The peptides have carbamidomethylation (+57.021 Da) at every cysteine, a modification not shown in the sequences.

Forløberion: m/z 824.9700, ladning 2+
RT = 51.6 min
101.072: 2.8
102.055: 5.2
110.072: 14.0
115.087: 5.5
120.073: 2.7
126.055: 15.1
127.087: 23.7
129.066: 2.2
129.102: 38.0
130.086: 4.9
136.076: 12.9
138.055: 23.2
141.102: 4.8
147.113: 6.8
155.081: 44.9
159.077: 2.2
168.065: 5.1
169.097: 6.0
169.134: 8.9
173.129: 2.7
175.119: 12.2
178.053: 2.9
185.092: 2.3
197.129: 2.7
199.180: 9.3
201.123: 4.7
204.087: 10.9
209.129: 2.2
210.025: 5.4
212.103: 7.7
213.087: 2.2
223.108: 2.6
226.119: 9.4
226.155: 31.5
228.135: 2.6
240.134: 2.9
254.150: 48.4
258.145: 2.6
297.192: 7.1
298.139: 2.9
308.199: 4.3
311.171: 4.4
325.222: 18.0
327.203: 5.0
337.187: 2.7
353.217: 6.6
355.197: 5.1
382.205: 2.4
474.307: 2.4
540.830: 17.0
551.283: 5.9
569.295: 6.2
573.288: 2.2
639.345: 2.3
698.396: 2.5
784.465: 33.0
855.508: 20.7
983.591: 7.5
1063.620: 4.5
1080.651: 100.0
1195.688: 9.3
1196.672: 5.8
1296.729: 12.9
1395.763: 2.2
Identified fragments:
* 175.12 = y1
* 474.31 = y4
* 784.47 = y7
* 855.51 = y8
* 983.59 = y9
* 1080.65 = y10
* 540.83 = y10^2
* 1195.69 = y11
* 1296.73 = y12
* 698.40 = y13^2
* 155.08 = b2
* 254.15 = b3
* 353.22 = b4
* 569.30 = b6
* 1063.62 = y10-NH3
* 551.28 = b6-H2O
* 127.09 = a2
* 226.16 = a3
* 325.22 = a4
* 141.10 = int. AP-CO
* 169.10 = int. AP
* 169.13 = int. PV-CO
* 173.13 = int. VT-CO
* 185.09 = int. DP-CO
* 197.13 = int. PV
* 201.12 = int. VT
* 212.10 = int. PN
* 213.09 = int. DP
* 297.19 = int. PKA
* 311.17 = int. PNV
* 382.21 = int. APNV
First choice: GPVVTDPKAPNVVVTR
Confidence: very high, 99%
PTMs: none | Monoisotopic mass: 1647.9308 Da | Cleavages seen: 10 of 15 | From protein: Rho GDP-dissociation inhibitor 2 (ARHGDIB, P52566) | Observed mass: 1647.925 Da | Order not fixed by the main ion series: G1-P2, P10-V12, V13-T15

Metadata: The sample derives from Homo sapiens. Primary human peripheral blood mononuclear cells were activated inflammatorily, and some were further treated with dexamethasone to study proteome changes caused by inflammation and counter-regulation by the drug. This dataset holds the cytoplasmic protein fractions of stimulated cells from three donors, each measured in several parts with duplicate injections. Sample conditions: material: peripheral blood mononuclear cells; treatment: inflammatory stimulation; extract: cytoplasmic protein fraction; method: Q Exactive, shotgun LC-MS/MS. Fragmented using HCD.